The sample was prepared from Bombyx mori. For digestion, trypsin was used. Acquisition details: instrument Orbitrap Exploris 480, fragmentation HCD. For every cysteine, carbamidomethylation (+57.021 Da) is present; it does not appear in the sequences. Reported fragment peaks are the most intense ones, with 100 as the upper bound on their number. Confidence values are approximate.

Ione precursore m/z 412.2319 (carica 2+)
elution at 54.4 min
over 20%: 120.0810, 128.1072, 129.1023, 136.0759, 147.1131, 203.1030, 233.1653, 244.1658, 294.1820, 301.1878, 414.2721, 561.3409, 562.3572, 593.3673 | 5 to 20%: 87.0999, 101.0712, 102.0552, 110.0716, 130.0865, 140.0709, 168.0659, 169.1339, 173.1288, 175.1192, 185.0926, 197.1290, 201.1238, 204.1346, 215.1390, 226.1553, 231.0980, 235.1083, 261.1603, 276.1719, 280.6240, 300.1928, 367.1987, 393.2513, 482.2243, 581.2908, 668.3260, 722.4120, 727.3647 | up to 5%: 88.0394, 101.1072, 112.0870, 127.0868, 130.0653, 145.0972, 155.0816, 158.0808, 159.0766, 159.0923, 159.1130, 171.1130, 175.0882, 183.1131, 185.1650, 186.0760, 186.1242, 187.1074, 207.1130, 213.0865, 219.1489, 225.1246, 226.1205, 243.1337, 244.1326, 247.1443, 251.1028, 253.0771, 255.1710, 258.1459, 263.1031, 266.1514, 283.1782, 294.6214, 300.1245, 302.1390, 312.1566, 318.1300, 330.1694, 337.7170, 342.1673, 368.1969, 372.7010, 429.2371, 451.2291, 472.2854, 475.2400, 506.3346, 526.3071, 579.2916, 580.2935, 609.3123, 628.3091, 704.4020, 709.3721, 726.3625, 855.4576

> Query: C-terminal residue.
Lysine, i.e. K.

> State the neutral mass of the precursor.
That works out to 822.449 Da: (m/z − 1.00728) × 2.

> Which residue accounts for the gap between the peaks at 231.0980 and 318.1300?
The residue matching the gap of 87.0320 is serine (S), residue mass 87.0320.

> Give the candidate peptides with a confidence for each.
TESLVFK
Confidence in the match: confident

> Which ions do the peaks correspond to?
imm. K 101.1072
imm. E 102.0552
imm. F 120.0810
y1-H2O 129.1023
y1-NH3 130.0865
y1 147.1131
a2 203.1030
b2-H2O 213.0865
b2 231.0980
y2-H2O 276.1719
y2 294.1820
internal SLV 300.1928
internal ESL-H2O 312.1566
b3 318.1300
internal ESL 330.1694
y3 393.2513
internal ESLV 429.2371
y4 506.3346
y5 593.3673
y6-H2O 704.4020
y6 722.4120

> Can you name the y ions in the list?
y1, y2, y3, y4, y5 and y6.

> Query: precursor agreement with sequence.
Compared with the calculated m/z (412.2316), the error amounts to +0.6 ppm.

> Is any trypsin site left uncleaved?
Zero.